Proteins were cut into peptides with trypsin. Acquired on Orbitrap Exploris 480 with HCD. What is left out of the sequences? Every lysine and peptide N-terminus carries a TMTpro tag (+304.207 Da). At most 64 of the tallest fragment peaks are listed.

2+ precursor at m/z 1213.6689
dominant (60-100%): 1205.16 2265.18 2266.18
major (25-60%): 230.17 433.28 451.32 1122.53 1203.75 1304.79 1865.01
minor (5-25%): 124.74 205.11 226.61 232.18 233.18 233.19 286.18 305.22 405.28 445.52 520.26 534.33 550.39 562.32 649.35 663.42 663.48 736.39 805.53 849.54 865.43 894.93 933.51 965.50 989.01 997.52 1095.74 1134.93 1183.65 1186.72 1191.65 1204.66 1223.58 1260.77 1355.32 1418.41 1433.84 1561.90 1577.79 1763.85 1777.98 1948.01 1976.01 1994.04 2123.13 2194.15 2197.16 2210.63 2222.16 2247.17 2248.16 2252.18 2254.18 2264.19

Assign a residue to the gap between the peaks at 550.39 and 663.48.
The gap equals 113.09 and corresponds to leucine or isoleucine (L/I), which has a residue mass of 113.08.

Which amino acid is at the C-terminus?
Lysine, symbol K.

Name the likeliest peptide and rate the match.
QESSEQETPTRGELVK [almost certain, 99%]

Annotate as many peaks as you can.
ion	m/z
precursor-NH3++	1205.16
y(9)+	1304.79
y(1)+	451.32
b(1)+	433.28
b(7)+	1122.53
y(14)+	1865.01
y(8)+	1203.75
b(2)+	562.32
whole tag	305.22
precursor-H2O++	1204.66
b(8)+	1223.58
y(15)+	1994.04
y(2)+	550.39
y(11)+	1561.90
b(5)+	865.43
y(5)+	849.54
y(10)+	1433.84
b(15)+	1976.01
a(15)+	1948.01
b(3)+	649.35
y(8)-NH3+	1186.72
b(13)+	1763.85
y(13)+	1777.98
a(1)+	405.28
b(11)+	1577.79
a(2)+	534.33
y(3)+	663.48
b(4)+	736.39

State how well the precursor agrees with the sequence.
Calc. m/z 1213.6546, error +11.8 ppm.

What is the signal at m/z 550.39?
m/z 550.39 = y(2)+; the last 2 residues (VK), charge 1+.

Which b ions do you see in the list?
b1, b2, b3, b4, b5, b7, b8, b11, b13 and b15.

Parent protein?
Spectrin beta chain (Sptbn4, Q8VIE5), residues 2299 to 2314.